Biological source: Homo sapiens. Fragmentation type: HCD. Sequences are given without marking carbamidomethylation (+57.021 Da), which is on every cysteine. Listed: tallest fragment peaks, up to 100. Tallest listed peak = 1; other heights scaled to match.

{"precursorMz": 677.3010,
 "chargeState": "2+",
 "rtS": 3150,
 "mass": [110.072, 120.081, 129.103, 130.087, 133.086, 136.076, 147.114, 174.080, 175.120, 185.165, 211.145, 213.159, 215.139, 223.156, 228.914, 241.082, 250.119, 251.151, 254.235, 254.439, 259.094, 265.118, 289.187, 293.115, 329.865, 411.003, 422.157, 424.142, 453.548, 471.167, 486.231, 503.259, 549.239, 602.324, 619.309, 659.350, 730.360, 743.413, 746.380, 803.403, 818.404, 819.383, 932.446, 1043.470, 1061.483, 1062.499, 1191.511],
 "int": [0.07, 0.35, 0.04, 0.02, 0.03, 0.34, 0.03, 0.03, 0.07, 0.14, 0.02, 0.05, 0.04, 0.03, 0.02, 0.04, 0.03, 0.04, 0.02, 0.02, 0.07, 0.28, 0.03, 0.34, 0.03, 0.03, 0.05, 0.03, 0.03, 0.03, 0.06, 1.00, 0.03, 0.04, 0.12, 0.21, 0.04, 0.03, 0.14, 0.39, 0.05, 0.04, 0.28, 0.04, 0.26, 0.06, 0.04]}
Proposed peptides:
* YEEEGSGVPGSSR | 99%
Precursor mass error: +2.2 ppm
Intensity explained: 69%
Bond coverage: 8 of 12
Precursor neutral mass: 1352.587 Da
Order taken from the database: Y1-E2, P9-S12
Assigned peaks: 175.120 = y1, 503.259 = y5, 602.324 = y6, 659.350 = y7, 746.380 = y8, 803.403 = y9, 932.446 = y10, 1061.483 = y11, 293.115 = b2, 422.157 = b3, 486.231 = y5-NH3, 1043.470 = y11-H2O, 265.118 = a2, 241.082 = internal EE-H2O, 259.094 = internal EE, 136.076 = immonium Y